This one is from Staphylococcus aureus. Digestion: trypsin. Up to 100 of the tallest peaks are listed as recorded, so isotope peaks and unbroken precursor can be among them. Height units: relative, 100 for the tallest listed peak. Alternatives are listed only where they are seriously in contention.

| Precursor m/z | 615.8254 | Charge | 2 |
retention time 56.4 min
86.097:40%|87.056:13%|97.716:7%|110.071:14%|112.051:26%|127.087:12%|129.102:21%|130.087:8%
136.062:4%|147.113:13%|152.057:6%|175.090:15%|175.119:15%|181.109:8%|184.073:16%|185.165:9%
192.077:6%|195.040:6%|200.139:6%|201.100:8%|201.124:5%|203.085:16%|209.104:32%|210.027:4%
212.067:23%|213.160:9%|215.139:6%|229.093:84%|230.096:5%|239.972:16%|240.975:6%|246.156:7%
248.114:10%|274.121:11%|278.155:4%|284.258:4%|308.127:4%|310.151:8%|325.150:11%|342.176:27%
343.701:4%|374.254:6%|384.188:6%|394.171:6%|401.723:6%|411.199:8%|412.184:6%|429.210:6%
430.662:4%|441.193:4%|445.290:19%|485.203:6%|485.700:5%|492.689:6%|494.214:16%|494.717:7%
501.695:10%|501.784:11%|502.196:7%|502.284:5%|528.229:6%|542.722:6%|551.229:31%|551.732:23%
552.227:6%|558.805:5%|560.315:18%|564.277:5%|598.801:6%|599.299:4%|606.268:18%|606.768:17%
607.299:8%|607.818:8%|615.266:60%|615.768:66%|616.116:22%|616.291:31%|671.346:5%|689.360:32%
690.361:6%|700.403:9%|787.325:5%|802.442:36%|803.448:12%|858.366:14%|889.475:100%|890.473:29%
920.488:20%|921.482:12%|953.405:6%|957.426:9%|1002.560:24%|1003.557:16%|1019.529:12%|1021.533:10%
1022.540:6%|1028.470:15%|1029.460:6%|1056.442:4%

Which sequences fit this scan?
NNLSLEDAKAR
Certainty: confident

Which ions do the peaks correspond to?
175.119: y1
246.156: y2
374.254: y3
445.290: y4
560.315: y5
689.360: y6
802.442: y7
401.723: y7++
889.475: y8
1002.560: y9
501.784: y9++
558.805: y10++
229.093: b2
342.176: b3
429.210: b4
212.067: b2-NH3
325.150: b3-NH3
411.199: b4-H2O
412.184: b4-NH3
87.056: a1
201.100: a2
200.139: int. AK
201.124: int. LS
86.097: imm L/I
230.096: b2 iso1
502.284: y9++ iso1
690.361: y6 iso1
803.448: y7 iso1
890.473: y8 iso1
1003.557: y9 iso1

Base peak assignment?
At m/z 889.475 the ion is y8, which denotes the last 8 residues (SLEDAKAR), charge 1+.

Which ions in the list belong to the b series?
b2, b3 and b4.

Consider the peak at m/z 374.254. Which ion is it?
For m/z 374.254, the assignment is y3: the last 3 residues (KAR), charge 1+.

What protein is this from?
Dephospho-CoA kinase (coaE, P63830), residues 147 to 157.